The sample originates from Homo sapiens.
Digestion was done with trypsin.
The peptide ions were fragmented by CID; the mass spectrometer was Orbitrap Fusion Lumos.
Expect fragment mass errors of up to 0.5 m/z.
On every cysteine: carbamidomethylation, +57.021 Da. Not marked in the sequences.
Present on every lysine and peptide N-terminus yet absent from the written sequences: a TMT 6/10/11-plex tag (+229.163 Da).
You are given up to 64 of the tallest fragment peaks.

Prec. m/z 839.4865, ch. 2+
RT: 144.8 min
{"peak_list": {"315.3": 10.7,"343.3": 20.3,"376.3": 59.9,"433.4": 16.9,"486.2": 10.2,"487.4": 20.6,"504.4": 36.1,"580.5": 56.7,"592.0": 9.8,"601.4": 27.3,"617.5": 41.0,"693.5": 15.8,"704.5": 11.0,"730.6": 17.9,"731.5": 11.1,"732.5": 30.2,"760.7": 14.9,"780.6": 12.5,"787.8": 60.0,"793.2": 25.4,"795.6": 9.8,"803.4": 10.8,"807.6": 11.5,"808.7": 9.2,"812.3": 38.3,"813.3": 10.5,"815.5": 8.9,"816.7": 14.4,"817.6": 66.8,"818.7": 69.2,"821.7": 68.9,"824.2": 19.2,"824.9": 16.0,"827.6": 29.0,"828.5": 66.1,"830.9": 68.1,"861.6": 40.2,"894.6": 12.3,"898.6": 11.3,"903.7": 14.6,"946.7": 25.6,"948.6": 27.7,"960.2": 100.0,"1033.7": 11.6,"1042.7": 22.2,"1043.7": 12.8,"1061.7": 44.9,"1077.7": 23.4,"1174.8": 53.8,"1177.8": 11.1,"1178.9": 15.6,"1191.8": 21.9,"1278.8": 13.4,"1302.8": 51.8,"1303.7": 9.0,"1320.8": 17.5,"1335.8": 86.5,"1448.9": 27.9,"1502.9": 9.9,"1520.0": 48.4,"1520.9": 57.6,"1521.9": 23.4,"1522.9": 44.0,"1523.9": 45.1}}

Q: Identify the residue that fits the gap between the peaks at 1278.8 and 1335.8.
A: The residue matching the gap of 57.0 is glycine (G), residue mass 57.0.

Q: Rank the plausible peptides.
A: IGSNMESLLQK
Probability: 99%

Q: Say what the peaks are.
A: 315.3 a1; 343.3 b1; 376.3 y1; 487.4 b3; 504.4 y2; 601.4 b4; 617.5 y3; 704.5 a5; 730.6 y4; 731.5 y4 isotope; 732.5 b5; 817.6 y5; 830.9 parent-H2O++; 861.6 b6; 946.7 y6; 948.6 b7; 1033.7 a8; 1061.7 b8; 1077.7 y7; 1174.8 b9; 1191.8 y8; 1278.8 y9; 1302.8 b10; 1303.7 b10 isotope; 1335.8 y10

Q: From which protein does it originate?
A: Protein TASOR (TASOR, Q9UK61), residues 440 to 450.

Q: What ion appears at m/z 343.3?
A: The ion b1 gives the peak at m/z 343.3; it corresponds to the first residue (I), charge 1+.